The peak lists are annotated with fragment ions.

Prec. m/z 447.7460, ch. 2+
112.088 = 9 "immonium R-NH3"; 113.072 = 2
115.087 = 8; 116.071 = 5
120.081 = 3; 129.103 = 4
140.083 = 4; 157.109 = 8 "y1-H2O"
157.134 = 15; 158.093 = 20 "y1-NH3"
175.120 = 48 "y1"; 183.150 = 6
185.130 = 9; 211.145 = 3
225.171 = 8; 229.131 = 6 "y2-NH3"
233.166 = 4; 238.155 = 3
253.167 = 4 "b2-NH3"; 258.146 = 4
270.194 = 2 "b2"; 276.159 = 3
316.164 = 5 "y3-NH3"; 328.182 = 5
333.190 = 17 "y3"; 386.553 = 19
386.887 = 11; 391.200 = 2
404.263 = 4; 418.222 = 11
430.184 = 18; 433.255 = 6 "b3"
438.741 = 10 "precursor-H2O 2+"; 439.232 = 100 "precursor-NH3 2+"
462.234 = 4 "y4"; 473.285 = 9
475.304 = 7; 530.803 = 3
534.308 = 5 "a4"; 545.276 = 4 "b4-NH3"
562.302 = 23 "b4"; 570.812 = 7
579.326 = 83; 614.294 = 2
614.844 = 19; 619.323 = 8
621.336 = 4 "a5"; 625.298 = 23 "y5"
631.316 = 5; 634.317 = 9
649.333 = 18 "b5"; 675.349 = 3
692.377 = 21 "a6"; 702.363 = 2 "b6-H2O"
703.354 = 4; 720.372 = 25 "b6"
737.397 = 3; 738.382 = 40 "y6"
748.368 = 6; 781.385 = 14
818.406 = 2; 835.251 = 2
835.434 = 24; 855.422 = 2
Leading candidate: RLYESAR (0.99)
Modifications: none; Formula: C38H63N13O12; Error: +6.2 ppm; Intensity explained: 53%; Species: Acididesulfobacillus acetoxydans; Precursor neutral mass: 893.477 Da; Residues whose order the peaks leave open: none

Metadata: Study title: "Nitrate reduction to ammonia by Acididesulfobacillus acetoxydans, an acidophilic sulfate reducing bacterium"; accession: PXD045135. Biological source: Acididesulfobacillus acetoxydans. The sample: strain: DSM 29876; material: cells; medium: anoxic basal medium with glycerol and yeast extract; time: mid-exponential phase; treatment: sulfate as electron acceptor (20 mM sulfate). Cleaved with trypsin. Note that the data were acquired on Orbitrap Exploris 480 with HCD fragmentation.